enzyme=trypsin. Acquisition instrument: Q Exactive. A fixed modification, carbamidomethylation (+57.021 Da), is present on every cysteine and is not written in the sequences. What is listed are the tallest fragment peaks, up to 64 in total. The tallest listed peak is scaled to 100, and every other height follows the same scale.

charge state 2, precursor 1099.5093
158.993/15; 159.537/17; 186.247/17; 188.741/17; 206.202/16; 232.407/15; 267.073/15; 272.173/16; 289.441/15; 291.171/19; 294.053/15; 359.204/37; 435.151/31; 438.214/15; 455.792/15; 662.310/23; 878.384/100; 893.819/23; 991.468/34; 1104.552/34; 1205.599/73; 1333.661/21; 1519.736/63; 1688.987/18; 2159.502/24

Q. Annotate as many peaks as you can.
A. {"272.17": "y2", "359.20": "y3", "435.15": "internal DGFD", "662.31": "y6", "878.38": "y8", "991.47": "y9", "1104.55": "y10", "1205.60": "y11", "1333.66": "y12", "1519.74": "y13"}

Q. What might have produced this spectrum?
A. IDGFDMWQTLLSESTDSPR
Certainty: 99%